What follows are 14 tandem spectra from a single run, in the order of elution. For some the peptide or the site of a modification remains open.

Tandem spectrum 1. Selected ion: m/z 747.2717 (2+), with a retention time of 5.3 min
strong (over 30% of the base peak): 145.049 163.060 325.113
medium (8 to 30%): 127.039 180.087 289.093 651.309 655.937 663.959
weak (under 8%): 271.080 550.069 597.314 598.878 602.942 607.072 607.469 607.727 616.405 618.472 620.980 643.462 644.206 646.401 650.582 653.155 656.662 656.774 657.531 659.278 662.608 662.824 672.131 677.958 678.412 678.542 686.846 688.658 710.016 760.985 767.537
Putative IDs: unidentified

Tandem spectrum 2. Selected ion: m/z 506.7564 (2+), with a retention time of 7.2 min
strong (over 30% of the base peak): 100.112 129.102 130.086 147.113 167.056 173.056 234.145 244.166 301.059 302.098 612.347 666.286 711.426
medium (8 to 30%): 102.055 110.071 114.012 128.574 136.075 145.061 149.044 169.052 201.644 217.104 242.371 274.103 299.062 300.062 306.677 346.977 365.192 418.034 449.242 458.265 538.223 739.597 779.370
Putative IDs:
#1 DGEVHQISK | 99%
Share of listed intensity explained: 57% | From protein: P-type Ca(2+) transporter (CD630_16370, Q186J2)
Ions assigned:
immonium E 102.055
immonium H 110.071
y1-H2O 129.102
y1-NH3 130.086
a2 145.061
y1 147.113
b2 173.056
y2 234.145
a3 274.103
b3 302.098
y5(2+) 306.677
VHQ internal 365.192
y8(2+) 449.242
y4-NH3 458.265
b5 538.223
y5 612.347
b6 666.286
b7 779.370

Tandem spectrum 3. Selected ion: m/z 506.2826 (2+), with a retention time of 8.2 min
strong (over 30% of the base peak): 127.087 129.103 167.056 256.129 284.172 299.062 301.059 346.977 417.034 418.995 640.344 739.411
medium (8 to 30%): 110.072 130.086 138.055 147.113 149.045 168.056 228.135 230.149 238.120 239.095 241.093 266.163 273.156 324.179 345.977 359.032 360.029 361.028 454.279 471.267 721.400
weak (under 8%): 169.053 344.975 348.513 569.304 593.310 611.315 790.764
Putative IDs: none found

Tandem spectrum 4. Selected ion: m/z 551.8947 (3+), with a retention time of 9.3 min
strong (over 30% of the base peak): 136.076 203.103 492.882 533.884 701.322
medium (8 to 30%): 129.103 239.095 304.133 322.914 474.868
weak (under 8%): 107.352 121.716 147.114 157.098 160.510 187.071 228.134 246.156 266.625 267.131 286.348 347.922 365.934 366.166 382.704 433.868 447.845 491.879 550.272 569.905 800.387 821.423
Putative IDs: no reliable match

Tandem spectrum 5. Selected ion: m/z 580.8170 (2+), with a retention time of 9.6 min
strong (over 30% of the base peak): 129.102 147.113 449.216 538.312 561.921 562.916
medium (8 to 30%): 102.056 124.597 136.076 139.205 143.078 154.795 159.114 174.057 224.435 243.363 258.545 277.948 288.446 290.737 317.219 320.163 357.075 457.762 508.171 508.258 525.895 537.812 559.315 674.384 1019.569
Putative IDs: unassigned

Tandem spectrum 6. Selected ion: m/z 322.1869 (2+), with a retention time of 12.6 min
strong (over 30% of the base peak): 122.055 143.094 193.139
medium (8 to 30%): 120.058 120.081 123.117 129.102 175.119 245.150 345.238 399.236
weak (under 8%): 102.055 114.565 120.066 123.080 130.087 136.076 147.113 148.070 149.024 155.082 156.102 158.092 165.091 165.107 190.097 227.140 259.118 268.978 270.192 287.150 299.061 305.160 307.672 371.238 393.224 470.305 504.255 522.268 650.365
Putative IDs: no reliable match

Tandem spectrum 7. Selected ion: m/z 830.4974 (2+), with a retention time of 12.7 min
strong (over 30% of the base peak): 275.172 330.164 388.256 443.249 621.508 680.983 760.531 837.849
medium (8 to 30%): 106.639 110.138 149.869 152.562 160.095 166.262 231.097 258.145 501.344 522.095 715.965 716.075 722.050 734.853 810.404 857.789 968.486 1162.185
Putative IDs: unknown

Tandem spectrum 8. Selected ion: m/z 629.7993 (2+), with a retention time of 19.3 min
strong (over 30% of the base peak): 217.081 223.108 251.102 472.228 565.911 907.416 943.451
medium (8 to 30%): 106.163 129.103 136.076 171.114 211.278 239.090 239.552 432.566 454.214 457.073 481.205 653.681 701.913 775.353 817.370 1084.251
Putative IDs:
#1 TDVPAGDDALER | 75%
Ions assigned:
b2 217.081
y9(2+) 472.228
y7 775.353
y9 943.451

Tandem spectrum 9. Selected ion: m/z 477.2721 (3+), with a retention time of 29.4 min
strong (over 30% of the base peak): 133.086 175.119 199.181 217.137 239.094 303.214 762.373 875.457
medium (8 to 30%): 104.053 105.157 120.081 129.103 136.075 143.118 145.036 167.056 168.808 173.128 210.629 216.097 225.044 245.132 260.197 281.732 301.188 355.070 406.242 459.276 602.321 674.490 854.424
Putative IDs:
#1 LISAGILSQEDKR | 90%
Share of listed intensity explained: 43% | From protein: Penicillin-binding protein with a N-terminal TonB-box (CD630_11480, Q18B08)
Ions assigned:
y1 175.119
a2 199.181
SAG internal 216.097
y2 303.214
y11(2+) 602.321
y6 762.373
y7 875.457

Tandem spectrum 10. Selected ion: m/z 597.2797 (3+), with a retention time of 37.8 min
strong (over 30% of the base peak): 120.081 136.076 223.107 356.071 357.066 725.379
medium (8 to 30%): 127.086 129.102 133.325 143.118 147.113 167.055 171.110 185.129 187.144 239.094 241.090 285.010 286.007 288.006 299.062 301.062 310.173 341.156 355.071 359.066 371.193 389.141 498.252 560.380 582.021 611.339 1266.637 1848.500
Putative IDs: none found

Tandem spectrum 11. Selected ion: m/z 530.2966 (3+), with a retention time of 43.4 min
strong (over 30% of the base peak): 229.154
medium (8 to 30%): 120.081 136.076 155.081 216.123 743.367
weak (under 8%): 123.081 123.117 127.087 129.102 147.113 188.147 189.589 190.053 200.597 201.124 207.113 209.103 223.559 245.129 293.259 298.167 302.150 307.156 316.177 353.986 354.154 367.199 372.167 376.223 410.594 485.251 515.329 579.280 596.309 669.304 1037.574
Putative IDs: none found

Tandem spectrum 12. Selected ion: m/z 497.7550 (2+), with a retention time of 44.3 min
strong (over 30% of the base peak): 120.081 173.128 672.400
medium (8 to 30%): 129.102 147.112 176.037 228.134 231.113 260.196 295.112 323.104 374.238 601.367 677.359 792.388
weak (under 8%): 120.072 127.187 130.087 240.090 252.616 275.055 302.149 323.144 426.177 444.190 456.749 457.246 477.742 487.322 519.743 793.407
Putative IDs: no reliable match

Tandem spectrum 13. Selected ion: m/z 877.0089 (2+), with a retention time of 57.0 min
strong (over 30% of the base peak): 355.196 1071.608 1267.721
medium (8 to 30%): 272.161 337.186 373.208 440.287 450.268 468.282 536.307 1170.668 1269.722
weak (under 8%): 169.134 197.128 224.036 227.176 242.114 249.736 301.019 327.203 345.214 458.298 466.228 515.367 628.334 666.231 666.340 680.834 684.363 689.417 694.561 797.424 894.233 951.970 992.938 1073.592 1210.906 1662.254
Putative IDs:
#1 IGTTIPVPGIDTSIIQK | 90%
Share of listed intensity explained: 64% | From protein: Protein translocase subunit SecY (SecY, Q18CH6)
Ions assigned:
PV-CO internal 169.134
PV internal 197.128
II internal 227.176
b3 272.161
a4 345.214
b4-H2O 355.196
b4 373.208
y8-H2O(2+) 450.268
b5-H2O 468.282
y10(2+) 536.307
y6 689.417
y10 1071.608
y11 1170.668
y12 1267.721

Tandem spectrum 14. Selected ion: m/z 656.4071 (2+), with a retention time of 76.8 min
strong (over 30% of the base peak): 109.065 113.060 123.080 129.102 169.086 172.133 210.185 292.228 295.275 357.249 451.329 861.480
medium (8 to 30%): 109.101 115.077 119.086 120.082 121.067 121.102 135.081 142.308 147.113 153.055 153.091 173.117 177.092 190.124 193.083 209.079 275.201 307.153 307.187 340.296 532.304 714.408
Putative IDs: none found

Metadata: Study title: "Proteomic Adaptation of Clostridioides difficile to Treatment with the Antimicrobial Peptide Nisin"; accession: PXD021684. The sample under study is from Clostridioides difficile 630. The study follows the proteome of Clostridioides difficile 630Δerm adapting to a sublethal dose of the antimicrobial peptide nisin. Cultures in three biological replicates were sampled before treatment and 90 and 180 min after nisin addition. Cytosolic and membrane-enriched fractions were analysed separately by gel-based LC-MS/MS. The sample: strain: 630Δerm; genotype: wild type; material: cells; medium: brain heart infusion; treatment: none (control, before nisin); time: 0 min; extract: membrane fraction; method: Q Exactive, top10 DDA. The sample was digested using trypsin. How were the ions fragmented? By HCD.